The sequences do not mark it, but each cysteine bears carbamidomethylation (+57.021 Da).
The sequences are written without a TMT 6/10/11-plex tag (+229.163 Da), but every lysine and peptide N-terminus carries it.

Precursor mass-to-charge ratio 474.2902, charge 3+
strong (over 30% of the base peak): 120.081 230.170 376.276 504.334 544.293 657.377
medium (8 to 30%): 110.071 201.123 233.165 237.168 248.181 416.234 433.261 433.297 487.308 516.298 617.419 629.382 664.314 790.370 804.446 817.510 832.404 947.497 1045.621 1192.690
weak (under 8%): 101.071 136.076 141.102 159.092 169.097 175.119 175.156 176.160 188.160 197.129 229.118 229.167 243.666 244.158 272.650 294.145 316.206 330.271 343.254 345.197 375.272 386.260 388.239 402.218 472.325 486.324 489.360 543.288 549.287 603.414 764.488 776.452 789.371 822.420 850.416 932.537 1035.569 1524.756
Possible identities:
- DAQIFIQK - 0.50
- DAQLFIQK - 0.50
These differ only by I and L, which have the same mass.
Observed mass: 1419.849 Da
Assigned peaks under the best match: 101.071 (immonium Q), 120.081 (immonium F), 230.170 (cleaved tag), 244.158 (y2-NH3++), 345.197 (b1+), 376.276 (y1+), 388.239 (a2+), 416.234 (b2+), 486.324 (y2-H2O+), 487.308 (y2-NH3+), 504.334 (y2+), 516.298 (a3+), 544.293 (b3+), 617.419 (y3+), 629.382 (a4+), 657.377 (b4+), 764.488 (y4+), 776.452 (a5+), 804.446 (b5+)

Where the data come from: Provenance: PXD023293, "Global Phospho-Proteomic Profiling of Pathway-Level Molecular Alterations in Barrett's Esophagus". Species sampled: Homo sapiens. The sample: material: esophageal biopsy; multiplexed: Barrett's esophagus, paired adjacent normal and non-Barrett's control biopsies. Proteins were proteolysed with trypsin. Spectrometer: Q Exactive HF-X. These are deconvoluted peaks, so an ion of higher charge, the precursor included, can appear at its 1+ m/z.